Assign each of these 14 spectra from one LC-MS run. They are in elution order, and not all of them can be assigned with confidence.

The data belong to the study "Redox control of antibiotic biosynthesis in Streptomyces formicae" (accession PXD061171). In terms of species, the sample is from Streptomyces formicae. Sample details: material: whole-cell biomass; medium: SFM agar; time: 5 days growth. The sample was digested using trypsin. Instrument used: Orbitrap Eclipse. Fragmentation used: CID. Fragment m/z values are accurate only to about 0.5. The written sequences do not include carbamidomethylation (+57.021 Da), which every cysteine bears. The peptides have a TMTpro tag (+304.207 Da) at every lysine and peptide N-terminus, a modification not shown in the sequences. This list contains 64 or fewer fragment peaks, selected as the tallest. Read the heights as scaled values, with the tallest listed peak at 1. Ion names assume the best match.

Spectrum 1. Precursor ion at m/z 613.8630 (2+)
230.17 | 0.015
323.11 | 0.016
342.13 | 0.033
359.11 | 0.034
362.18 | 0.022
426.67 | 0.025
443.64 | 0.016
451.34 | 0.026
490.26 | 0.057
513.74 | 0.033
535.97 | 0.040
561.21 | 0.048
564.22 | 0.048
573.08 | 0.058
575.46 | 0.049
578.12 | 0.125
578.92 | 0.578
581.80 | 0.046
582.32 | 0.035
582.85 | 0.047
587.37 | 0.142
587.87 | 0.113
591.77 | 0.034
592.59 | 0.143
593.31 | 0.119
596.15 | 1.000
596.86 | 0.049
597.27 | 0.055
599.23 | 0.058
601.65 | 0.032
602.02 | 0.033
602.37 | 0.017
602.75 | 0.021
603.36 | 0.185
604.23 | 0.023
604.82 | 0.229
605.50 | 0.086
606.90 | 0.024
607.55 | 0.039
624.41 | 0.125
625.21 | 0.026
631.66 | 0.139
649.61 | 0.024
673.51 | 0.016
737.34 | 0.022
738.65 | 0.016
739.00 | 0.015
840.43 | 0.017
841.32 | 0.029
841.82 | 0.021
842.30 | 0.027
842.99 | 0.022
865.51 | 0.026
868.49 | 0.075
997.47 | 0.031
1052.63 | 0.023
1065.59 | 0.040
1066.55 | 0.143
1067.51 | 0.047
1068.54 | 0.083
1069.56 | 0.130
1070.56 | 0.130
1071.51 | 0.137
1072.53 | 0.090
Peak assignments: nothing assigned
Possible identities: none found

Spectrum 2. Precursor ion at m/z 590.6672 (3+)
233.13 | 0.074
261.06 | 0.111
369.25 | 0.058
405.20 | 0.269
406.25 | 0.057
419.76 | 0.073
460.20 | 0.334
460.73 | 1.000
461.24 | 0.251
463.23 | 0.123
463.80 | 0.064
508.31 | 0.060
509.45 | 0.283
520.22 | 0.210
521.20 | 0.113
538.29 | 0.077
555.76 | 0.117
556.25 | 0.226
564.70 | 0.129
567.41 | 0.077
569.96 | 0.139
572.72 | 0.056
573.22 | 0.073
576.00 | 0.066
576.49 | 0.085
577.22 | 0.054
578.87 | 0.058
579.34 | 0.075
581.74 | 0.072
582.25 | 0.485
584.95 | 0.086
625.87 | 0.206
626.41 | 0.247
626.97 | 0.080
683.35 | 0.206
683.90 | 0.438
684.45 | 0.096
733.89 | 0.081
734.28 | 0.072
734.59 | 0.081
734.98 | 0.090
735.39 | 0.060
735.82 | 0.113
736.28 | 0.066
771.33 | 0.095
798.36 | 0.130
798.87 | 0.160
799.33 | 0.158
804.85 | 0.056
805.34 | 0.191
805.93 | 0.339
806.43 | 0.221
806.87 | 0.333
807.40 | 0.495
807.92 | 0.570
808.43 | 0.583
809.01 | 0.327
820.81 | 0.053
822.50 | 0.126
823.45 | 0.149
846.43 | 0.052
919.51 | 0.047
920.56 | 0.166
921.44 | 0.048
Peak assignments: b1^2 (369.25), y3 (405.20), y3 iso1 (406.25), b2^2 (419.76), b3^2 (463.23), y4 (520.22), parent-18^3 (584.95), b6^2 (625.87), b7^2 (683.90), b8^2 (733.89), b9^2 (798.87)
Possible identities: {"KTSPIDDTER": "moderate, 80%", "none of these": "very low, 20%"}

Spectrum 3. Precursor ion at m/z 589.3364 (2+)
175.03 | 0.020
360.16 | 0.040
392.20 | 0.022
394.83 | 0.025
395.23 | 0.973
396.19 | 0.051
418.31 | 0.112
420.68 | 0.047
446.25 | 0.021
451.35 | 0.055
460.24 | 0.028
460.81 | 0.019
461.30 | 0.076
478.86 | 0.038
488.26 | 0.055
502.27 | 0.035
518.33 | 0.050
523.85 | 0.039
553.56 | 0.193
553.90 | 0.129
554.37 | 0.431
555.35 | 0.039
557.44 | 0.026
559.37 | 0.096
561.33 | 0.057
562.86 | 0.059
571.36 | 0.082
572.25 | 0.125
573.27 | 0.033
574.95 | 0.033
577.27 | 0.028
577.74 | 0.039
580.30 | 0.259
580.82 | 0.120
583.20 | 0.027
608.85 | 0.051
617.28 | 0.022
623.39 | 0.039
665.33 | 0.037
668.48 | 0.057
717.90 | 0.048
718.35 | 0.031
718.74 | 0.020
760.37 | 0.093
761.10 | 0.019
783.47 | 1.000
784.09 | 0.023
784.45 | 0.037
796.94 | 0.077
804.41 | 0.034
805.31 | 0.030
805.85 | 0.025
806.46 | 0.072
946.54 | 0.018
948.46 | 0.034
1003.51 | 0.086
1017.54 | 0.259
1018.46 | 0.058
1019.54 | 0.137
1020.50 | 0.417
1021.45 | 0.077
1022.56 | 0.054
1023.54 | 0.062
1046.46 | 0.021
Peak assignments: y1 (175.03), y3 (395.23), y3 iso1 (396.19), b1 (418.31), b2 (555.35), parent-18^2 (580.30), y5 (623.39), b3 (668.48), y6 (760.37), b4 (783.47), b6 (1003.51)
Possible identities: {"LHLDGYR": "low, 60%", "none of these": "low, 40%"}

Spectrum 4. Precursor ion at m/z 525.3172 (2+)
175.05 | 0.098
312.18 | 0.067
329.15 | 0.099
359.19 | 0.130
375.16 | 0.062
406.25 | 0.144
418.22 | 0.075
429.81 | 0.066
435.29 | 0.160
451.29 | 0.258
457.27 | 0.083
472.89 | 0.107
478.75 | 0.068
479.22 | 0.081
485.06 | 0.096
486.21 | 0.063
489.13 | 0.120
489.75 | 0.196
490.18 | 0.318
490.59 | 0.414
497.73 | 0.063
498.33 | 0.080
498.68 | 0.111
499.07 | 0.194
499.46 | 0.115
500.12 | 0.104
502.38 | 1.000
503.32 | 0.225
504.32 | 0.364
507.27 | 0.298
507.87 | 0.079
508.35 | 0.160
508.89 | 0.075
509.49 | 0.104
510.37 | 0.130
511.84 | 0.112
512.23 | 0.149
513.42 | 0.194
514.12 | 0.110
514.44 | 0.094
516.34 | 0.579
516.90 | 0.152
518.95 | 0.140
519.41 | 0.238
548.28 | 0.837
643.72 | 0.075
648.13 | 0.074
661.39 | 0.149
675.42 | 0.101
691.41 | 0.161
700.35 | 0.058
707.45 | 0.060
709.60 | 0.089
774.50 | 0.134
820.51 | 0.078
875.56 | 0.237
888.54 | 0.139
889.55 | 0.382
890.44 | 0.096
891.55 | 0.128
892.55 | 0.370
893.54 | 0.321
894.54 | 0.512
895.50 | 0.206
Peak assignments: y1 (175.05), parent-18^2 (516.34), b4 (661.39), b5 (774.50), b6 (875.56)
Possible identities: {"PTTGLTR": "very low, 30%", "AGDILTR": "very low, 25%", "PTGTLTR": "very low, 10%", "none of these": "very low, 35%"}
More than one sequence is compatible with the scan.

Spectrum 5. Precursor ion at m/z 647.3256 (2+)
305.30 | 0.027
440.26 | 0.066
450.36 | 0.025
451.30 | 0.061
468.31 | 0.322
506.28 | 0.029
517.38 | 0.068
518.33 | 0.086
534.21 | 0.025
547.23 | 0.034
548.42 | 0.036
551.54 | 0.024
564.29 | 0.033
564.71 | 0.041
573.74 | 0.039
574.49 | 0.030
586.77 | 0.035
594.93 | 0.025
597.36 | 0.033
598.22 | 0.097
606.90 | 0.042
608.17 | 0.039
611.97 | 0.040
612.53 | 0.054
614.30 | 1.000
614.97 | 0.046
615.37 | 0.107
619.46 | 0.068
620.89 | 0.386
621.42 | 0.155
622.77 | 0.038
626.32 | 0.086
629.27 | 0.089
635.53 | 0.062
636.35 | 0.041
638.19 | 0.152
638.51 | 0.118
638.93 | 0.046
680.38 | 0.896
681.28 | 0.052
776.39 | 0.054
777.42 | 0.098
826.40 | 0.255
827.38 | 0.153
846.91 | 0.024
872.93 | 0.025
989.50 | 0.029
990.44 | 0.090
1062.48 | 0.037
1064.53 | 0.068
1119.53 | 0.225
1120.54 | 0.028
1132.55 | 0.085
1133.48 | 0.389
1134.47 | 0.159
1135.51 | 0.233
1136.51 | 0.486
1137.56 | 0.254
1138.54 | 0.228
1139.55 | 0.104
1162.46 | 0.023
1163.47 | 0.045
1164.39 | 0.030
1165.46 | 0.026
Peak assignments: a1 (440.26), b1 (468.31), b2-18 (547.23), y4-17 (597.36), y4 (614.30), parent-18^2 (638.19), b3 (680.38), b3 iso1 (681.28), y6 (826.40), b5 (990.44), b6 (1119.53), b6 iso1 (1120.54)
Possible identities: {"YPDFYER": "moderate, 70%", "none of these": "very low, 30%"}

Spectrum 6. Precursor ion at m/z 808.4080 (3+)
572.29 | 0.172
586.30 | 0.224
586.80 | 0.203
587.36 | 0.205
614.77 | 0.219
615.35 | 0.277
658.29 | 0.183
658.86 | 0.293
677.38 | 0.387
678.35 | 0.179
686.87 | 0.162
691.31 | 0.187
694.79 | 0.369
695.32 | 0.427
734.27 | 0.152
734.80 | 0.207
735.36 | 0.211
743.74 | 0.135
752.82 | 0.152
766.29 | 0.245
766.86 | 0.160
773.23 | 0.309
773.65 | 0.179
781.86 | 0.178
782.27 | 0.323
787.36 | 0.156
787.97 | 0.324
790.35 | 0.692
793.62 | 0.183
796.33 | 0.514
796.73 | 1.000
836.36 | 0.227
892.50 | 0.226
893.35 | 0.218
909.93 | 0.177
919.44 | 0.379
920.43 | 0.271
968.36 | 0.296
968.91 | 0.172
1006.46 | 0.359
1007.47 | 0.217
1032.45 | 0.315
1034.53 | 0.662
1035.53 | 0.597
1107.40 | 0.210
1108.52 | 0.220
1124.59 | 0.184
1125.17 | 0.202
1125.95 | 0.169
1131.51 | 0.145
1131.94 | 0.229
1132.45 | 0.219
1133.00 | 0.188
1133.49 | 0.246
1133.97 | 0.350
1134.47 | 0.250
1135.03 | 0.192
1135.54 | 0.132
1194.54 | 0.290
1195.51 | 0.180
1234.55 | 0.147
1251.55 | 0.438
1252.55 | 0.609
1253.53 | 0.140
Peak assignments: nothing assigned
Possible identities: no reliable match

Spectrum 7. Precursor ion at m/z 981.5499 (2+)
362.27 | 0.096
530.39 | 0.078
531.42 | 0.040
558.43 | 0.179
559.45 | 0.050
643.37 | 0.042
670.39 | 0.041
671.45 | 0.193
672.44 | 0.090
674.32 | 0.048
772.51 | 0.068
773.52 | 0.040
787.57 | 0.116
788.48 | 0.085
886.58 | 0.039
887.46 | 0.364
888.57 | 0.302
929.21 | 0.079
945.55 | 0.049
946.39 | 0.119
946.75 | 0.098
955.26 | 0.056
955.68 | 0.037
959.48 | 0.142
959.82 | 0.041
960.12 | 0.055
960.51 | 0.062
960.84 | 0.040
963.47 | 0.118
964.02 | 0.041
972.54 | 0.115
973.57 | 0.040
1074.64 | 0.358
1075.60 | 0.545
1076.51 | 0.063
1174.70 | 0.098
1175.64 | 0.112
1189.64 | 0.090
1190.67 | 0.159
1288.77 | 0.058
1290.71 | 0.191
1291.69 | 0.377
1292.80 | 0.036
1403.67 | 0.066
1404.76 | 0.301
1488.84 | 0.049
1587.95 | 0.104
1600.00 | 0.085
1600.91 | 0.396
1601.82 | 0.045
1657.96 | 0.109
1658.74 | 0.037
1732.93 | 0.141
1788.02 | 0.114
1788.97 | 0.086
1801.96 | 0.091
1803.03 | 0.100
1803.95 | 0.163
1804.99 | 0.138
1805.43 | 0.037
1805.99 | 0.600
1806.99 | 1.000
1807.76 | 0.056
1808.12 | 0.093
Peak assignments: nothing assigned
Possible identities: unassigned

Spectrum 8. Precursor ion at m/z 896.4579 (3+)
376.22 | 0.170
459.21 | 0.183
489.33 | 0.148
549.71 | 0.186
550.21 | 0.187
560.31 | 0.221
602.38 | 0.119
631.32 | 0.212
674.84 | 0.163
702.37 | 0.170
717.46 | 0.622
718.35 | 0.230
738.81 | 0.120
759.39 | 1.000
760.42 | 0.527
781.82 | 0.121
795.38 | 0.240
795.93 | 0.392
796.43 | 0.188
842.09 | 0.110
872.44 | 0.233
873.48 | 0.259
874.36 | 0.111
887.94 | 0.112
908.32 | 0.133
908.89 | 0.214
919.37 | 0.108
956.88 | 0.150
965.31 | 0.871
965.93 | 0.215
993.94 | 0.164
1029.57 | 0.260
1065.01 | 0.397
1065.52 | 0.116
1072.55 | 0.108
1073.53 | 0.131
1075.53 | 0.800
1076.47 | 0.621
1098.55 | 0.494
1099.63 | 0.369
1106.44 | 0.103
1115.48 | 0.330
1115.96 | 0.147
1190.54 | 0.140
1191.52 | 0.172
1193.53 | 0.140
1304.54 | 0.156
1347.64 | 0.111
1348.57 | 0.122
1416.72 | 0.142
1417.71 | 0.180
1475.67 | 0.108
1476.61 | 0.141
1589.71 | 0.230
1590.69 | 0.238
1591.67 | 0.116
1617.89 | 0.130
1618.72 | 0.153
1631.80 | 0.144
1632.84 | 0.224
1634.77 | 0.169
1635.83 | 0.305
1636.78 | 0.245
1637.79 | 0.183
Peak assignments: nothing assigned
Possible identities: no confident match

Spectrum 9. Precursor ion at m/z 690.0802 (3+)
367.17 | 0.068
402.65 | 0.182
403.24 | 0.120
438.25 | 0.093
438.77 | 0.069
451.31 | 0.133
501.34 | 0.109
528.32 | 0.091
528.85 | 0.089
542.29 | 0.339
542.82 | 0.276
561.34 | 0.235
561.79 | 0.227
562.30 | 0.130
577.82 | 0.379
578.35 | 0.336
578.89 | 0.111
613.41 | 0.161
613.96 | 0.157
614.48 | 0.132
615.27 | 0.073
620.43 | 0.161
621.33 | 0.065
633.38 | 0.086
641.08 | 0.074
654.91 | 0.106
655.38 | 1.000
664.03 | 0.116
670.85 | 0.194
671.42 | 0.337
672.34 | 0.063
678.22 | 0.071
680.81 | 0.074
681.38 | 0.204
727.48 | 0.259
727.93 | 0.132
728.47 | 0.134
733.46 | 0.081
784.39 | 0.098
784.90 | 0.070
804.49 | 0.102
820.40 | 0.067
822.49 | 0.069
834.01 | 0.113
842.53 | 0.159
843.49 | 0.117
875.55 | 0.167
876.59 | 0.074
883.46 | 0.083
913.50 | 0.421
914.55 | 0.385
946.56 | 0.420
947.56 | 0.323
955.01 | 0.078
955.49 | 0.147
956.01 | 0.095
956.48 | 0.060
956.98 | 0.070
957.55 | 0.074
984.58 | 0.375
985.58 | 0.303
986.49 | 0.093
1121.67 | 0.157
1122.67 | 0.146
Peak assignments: nothing assigned
Possible identities: no confident match

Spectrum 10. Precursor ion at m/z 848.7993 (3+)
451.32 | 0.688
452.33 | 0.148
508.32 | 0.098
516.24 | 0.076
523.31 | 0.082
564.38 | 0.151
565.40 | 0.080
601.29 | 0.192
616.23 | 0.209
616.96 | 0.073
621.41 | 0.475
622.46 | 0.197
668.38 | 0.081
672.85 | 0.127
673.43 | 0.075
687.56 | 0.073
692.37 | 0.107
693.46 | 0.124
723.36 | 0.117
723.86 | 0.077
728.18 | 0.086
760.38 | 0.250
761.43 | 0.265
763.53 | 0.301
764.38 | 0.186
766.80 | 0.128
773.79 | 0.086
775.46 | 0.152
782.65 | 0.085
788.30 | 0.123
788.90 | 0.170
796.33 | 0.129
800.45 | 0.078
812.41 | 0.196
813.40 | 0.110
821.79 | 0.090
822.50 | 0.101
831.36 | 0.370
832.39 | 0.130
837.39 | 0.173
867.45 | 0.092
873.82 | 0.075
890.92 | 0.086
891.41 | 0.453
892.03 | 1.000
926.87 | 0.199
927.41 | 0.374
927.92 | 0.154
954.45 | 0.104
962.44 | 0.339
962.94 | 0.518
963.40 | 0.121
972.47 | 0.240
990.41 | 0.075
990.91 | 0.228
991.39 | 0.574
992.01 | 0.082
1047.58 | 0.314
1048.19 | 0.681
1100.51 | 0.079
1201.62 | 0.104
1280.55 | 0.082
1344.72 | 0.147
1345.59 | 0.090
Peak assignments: nothing assigned
Possible identities: no confident match

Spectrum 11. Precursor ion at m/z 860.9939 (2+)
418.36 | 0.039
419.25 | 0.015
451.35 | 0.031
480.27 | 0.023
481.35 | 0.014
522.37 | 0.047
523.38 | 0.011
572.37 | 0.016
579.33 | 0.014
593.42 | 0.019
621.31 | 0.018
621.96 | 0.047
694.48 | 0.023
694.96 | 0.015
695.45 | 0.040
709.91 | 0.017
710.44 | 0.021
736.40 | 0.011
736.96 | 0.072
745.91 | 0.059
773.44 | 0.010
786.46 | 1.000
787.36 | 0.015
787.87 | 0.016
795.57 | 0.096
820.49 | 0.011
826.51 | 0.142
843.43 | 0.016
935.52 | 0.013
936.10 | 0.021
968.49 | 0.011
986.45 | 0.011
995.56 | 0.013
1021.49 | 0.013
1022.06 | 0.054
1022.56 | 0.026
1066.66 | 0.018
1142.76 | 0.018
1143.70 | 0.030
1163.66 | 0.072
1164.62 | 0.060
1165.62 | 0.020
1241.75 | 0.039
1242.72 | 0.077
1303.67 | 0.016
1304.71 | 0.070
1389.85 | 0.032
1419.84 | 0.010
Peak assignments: nothing assigned
Possible identities: unassigned

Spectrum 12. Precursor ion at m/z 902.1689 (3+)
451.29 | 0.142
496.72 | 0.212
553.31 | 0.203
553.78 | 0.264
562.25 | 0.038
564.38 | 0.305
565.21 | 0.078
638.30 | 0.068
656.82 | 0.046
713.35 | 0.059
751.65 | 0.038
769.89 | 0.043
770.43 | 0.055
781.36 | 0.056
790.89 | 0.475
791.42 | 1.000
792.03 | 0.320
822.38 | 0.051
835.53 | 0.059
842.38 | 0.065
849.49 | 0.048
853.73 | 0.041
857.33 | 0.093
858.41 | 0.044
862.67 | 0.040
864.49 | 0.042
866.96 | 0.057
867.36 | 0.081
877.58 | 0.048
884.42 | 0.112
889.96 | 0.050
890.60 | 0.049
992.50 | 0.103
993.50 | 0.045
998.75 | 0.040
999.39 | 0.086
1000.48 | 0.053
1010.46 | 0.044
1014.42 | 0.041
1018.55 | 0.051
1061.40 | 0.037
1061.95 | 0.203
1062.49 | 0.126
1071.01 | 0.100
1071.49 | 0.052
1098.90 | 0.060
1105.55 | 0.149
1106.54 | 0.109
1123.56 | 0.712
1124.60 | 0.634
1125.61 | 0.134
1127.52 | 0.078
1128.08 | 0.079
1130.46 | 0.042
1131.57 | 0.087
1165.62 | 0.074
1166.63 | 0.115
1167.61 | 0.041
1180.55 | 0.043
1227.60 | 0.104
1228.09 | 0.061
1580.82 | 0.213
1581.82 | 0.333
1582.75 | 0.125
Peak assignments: nothing assigned
Possible identities: unassigned

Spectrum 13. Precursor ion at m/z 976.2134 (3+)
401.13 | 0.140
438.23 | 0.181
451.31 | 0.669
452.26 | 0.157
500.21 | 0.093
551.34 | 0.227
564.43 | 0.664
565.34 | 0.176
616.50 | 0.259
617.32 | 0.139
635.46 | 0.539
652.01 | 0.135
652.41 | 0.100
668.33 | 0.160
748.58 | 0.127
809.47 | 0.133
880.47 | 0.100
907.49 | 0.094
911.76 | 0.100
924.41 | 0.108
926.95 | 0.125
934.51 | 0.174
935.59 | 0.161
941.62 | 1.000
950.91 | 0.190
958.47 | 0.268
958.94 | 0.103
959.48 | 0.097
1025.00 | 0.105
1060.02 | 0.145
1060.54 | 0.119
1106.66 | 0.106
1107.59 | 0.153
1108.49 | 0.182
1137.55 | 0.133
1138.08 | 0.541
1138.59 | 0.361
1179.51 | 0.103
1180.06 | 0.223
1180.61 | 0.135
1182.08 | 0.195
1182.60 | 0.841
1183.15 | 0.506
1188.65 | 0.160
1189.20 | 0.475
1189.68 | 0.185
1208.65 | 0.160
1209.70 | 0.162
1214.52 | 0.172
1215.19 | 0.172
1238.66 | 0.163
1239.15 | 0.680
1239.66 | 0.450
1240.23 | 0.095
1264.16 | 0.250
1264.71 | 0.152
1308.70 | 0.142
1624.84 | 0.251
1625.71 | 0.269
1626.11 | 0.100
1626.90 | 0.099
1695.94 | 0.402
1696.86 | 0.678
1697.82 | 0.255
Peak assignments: nothing assigned
Possible identities: unknown

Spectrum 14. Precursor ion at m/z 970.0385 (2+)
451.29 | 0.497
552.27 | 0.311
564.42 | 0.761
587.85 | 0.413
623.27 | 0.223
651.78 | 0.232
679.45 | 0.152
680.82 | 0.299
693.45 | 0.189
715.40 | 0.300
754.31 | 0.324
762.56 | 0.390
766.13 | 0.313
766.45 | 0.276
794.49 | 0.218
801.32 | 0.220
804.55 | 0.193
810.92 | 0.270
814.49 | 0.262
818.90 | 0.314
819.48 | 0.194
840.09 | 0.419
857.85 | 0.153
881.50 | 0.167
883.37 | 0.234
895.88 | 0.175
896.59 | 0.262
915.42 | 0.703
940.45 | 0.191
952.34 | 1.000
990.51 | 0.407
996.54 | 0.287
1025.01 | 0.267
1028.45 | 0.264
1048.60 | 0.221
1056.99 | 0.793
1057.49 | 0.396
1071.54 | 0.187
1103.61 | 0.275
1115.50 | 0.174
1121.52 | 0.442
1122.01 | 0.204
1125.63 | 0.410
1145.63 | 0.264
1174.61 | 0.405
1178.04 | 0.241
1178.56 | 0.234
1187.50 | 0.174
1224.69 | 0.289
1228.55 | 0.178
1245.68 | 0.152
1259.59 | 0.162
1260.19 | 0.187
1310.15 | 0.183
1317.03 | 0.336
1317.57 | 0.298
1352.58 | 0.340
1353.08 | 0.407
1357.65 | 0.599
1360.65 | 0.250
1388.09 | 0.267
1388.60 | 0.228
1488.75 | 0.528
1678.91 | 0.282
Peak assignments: nothing assigned
Possible identities: unidentified